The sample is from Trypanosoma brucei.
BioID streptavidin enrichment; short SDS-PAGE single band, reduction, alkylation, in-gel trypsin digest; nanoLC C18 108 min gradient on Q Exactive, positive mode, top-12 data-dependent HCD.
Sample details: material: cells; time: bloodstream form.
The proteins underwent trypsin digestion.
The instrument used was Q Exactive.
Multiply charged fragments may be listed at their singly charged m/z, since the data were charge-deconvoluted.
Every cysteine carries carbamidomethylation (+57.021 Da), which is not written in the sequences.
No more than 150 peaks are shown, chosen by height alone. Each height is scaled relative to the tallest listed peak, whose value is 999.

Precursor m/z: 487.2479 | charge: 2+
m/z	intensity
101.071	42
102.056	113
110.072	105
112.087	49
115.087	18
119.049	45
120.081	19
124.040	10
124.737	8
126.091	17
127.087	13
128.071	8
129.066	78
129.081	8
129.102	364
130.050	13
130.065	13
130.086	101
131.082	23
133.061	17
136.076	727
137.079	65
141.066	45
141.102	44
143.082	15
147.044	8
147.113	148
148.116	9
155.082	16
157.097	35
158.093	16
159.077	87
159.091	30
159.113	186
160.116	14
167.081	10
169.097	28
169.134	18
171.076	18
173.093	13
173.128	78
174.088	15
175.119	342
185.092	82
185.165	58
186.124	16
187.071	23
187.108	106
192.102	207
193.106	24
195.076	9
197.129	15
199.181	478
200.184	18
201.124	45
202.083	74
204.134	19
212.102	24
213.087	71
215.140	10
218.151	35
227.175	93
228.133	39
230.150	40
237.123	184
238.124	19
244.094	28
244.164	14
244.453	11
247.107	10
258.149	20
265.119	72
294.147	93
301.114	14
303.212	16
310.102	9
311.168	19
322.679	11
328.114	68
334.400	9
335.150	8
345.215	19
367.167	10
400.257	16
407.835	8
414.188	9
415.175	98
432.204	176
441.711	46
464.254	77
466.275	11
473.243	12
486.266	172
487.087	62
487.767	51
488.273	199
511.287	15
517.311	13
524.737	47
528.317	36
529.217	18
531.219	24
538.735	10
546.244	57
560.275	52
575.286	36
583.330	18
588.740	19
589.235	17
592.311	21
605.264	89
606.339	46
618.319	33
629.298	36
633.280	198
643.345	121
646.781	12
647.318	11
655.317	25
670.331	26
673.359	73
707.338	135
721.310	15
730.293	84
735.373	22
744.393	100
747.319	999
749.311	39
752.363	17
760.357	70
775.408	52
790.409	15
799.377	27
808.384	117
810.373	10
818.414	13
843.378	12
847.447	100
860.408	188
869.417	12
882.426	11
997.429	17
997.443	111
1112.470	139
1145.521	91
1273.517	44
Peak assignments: [(112.087, "immonium R-NH3"), (158.093, "y1-NH3"), (175.119, "y1"), (199.181, "a2"), (200.184, "a2 13C"), (227.175, "b2"), (335.150, "y2"), (415.175, "y3-NH3"), (432.204, "y3"), (529.217, "y4-NH3"), (546.244, "y4"), (633.280, "y5"), (730.293, "y6-NH3"), (747.319, "y6"), (799.377, "b7"), (843.378, "y7-NH3"), (860.408, "y7")]
Likeliest peptide: IINSNPCR 99%
Elemental formula: C39H68N14O13S | Theoretical neutral mass: 972.4811 Da | Precursor mass error: +0.2 ppm | Matched intensity: 30% | Cleavages seen: 7 of 7 | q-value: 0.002 | Residues whose order the peaks leave open: none